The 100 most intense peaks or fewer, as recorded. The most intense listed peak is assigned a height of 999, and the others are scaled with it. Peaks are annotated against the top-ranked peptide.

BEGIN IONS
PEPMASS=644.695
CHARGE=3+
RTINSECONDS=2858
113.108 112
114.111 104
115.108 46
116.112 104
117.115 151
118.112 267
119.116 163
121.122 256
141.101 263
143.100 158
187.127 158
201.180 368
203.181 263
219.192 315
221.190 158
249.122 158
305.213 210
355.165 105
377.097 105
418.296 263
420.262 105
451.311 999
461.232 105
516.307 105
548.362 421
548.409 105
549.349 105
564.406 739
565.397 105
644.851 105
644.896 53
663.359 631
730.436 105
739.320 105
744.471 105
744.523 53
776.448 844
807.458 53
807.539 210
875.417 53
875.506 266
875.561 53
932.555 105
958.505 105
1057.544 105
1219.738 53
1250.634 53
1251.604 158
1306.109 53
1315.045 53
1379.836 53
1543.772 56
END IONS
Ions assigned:
ion	m/z
y1 +K(+304.21)	451.311
y2 +L	564.406
y5 +GSV	807.539
b4	663.359
b5 +L	776.448
b6 +V	875.506
b3-H2O	516.307
b10-H2O	1251.604
whole tag	305.213
tag reporter	113.108
tag reporter	114.111
tag reporter	115.108
tag reporter	116.112
tag reporter	117.115
tag reporter	118.112
tag reporter	119.116
tag reporter	121.122
Proposed peptides:
  (+304.21)-TGAELVTC(+45.99)GSVLK(+304.21), very strong, 99%
Monoisotopic mass: 1931.0681 Da; Matched intensity: 54%; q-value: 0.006; Source protein: Stromal cell-derived factor 2-like protein 1 (SDF2L1, Q9HCN8); Position in protein: 31-43; Organism: Homo sapiens; Order not shown by the fragments: T1-E4, T7-C8, G9-V11

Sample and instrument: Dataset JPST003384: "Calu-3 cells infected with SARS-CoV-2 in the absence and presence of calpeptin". The sample originates from Homo sapiens. Sample conditions: strain: Calu-3; material: cells. The proteins were cleaved with trypsin. Data were collected on TripleTOF 5600.